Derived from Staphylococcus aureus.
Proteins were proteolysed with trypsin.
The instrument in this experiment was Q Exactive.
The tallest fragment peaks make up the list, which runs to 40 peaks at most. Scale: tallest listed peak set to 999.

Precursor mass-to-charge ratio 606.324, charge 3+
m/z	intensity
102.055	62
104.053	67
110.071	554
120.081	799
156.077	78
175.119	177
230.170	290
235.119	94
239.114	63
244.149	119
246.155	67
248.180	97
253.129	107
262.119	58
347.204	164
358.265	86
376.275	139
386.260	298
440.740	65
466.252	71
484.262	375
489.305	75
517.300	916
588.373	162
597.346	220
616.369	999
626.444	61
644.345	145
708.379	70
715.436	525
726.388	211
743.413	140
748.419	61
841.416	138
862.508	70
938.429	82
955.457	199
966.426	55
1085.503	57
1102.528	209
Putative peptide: [+229.1629]-GVMVVFNDEIHTAR - 0.99
PTMs: a TMT 6/10/11-plex tag on the N-terminus
Chemical formula: C77[13C]4H130N21[15N]O23S
Theoretical neutral mass: 1815.9504 Da
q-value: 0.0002
Measured neutral mass: 1815.950 Da
Stretches of unproven order: G1-V2
Identified fragments: 102.055 = imm(E); 104.053 = imm(M); 110.071 = imm(H); 120.081 = imm(F); 175.119 = y(1); 230.170 = tag ion; 239.114 = internal-HT; 246.155 = y(2); 262.119 = internal-FN; 347.204 = y(3); 358.265 = a(2); 386.260 = b(2); 466.252 = y(4)-H2O; 484.262 = y(4); 489.305 = a(3); 517.300 = b(3); 588.373 = a(4); 597.346 = y(5); 616.369 = b(4); 708.379 = y(6)-H2O; 715.436 = b(5); 726.388 = y(6); 841.416 = y(7); 862.508 = b(6); 938.429 = y(8)-NH3; 955.457 = y(8); 1085.503 = y(9)-NH3; 1102.528 = y(9)